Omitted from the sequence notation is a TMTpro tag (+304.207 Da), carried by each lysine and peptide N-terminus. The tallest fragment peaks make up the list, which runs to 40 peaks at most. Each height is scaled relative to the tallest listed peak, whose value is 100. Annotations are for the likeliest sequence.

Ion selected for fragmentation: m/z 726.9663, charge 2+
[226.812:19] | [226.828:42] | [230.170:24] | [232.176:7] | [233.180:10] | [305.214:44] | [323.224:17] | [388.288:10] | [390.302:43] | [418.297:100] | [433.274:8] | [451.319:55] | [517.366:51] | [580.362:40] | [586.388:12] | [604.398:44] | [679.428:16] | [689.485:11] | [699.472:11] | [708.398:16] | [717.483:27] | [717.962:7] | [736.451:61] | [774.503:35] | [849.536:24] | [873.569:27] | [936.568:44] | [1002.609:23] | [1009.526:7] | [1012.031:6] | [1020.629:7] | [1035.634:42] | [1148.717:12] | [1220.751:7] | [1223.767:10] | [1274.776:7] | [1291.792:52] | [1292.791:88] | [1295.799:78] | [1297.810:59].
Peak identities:
mz,ion
305.214,tag ion
390.302,a1
418.297,b1
451.319,y1
517.366,b2
580.362,y2
586.388,b3-H2O
604.398,b3
679.428,y3
689.485,a4
699.472,b4-H2O
717.483,b4
717.962,prec-H2O^2
736.451,y4
774.503,b5
849.536,y5
873.569,b6
936.568,y6
1002.609,b7
1035.634,y7
Leading candidate: IVSLGVEK (secure)
Modifications: only the fixed ones
Calculated mass: 1451.9209 Da
Precursor error: -1.9 ppm
Matched intensity: 60%
Backbone bonds with an ion: 7 of 7
Protein: imidazole glycerol-phosphate synthase (hisF, Q6MME3)
Position in protein: 92-99

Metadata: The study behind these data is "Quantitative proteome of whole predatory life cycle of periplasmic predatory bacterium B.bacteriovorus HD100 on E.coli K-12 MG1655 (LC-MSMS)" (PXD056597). Species sampled: Bdellovibrio bacteriovorus HD100. Experimental condition: strain: HD100 and K-12 MG1655; material: cell pellet; genotype: wild type; medium: Ca/HEPES buffer. Enzyme: trypsin. Source instrument: Orbitrap Fusion Lumos.